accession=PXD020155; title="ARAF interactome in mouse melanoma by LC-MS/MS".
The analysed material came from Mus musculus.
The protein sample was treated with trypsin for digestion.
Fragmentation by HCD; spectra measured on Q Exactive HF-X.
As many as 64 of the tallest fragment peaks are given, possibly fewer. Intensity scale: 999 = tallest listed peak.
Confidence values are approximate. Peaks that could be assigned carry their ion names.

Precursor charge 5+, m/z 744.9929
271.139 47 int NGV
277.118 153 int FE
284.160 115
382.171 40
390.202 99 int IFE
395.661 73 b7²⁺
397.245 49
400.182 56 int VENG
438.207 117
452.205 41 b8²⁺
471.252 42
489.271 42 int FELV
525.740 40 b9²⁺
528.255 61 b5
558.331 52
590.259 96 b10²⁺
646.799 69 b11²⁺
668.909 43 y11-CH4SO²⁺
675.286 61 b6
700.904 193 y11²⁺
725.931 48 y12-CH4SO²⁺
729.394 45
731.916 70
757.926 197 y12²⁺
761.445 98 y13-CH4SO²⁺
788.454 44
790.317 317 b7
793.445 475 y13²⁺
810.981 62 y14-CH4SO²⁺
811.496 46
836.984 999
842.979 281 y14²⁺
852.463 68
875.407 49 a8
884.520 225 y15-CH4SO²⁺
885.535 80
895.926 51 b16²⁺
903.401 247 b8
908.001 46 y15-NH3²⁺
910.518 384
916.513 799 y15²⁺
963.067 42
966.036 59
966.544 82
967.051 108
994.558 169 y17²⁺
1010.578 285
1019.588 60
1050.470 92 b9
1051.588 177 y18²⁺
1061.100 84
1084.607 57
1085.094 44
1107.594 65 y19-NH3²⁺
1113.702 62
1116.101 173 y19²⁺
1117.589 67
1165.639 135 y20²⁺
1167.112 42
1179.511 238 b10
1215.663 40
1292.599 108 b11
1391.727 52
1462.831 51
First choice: GHSVFM(ox)DIFELVVENGVFVANPLQERTILM(ox)RK
Match probability: 0.99
Calculated monoisotopic mass: 3719.9168 Da | Error: +3.0 ppm | Matched intensity: 61% | Backbone bonds with an ion: 17 of 31 | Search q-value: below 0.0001 | Source protein: HECT domain E3 ubiquitin protein ligase 4 (Hectd4, E9Q2E4) | Residues: 437-468 | Protein's organism: Mus musculus | Observed mass: 3719.928 Da | Stretches of unproven order: G1-F5, P22-K32